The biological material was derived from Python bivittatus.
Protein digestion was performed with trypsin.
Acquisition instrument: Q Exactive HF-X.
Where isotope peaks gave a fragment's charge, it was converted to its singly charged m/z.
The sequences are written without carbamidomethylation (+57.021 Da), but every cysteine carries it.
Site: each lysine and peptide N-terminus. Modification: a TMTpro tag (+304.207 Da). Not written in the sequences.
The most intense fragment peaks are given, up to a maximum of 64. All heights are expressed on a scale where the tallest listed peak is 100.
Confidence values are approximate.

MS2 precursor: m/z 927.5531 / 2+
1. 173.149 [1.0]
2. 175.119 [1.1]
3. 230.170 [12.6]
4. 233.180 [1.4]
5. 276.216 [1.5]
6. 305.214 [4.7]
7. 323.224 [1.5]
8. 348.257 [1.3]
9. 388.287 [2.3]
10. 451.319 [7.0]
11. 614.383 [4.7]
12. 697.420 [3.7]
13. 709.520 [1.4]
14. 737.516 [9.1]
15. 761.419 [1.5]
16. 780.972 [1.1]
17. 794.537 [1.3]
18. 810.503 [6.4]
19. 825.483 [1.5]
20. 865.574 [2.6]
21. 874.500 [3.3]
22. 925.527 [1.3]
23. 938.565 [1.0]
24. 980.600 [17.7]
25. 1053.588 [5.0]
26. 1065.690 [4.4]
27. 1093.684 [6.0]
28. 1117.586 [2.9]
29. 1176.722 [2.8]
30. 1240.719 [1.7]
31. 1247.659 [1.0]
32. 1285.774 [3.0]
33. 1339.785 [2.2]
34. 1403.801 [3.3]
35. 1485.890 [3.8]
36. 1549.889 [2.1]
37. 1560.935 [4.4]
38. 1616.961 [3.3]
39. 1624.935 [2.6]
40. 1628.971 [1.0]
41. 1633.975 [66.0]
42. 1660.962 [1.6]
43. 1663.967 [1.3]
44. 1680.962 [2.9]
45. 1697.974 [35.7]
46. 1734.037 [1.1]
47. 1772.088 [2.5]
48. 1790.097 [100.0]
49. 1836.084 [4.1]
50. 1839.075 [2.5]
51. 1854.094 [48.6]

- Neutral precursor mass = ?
  Using (m/z − 1.00728) × 2, the mass is 1853.092 Da.

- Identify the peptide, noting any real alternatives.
  KGADIM(ox)YK (confidence 99%)

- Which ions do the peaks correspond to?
  intact tag 305.214
y1 451.319
y2 614.383
y3-CH4SO 697.420
a1 709.520
b1 737.516
y3 761.419
b2 794.537
y4-CH4SO 810.503
b3 865.574
y4 874.500
y5-CH4SO 925.527
b4 980.600
y7-CH4SO 1053.588
a5 1065.690
b5 1093.684
y7 1117.586
b6-CH4SO 1176.722
b6 1240.719
b7-CH4SO 1339.785
parent 1854.094

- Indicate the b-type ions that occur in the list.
  b1, b2, b3, b4, b5 and b6.

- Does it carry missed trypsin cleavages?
  Uncut after K1; total 1.

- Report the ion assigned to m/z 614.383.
  m/z: 614.383 | Ion: y2 | Description: the last 2 residues (YK), charge 1+

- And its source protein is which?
  ADP/ATP translocase (SLC25A4, A0A9F2KVX0), residues 245 to 252.